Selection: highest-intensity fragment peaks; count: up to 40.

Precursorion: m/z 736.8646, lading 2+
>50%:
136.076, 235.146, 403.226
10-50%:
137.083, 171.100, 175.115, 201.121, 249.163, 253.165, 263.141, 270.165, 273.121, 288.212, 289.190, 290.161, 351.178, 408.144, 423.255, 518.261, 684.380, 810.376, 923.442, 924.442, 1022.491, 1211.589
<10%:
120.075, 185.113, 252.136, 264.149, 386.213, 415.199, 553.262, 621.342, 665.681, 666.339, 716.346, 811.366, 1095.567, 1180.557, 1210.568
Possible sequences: {"YVSTVLYEDIRD": "good"}
Mods: none; Molecular formula: C66H101N15O23; Error: -3.3 ppm; Matched intensity: 49%; Cleavages seen: 5 of 11; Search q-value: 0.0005; From protein: Cysteine synthase (Cgl2562, Q8NML1); Taxon: Corynebacterium glutamicum; Residues whose order the peaks leave open: Y1-V2, S3-V5, Y7-E8, I10-D12
Peak identities: immonium Y = 136.076, a2 = 235.146, b2 = 263.141, y2-NH3 = 273.121, y3-NH3 = 386.213, y3 = 403.226, internal YED = 408.144, y4 = 518.261, y6 = 810.376, y7 = 923.442

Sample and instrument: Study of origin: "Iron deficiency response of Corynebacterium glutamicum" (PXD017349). organism=Corynebacterium glutamicum ATCC 13032. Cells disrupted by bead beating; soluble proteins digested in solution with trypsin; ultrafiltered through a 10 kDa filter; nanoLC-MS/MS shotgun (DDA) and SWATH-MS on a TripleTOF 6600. Recorded for this sample: strain: ATCC 13032; genotype: wild type; material: cells; medium: glucose minimal medium; time: late exponential phase; treatment: regular iron; dose: 36 µM iron. For digestion, trypsin was used. The spectra were recorded on TripleTOF 6600.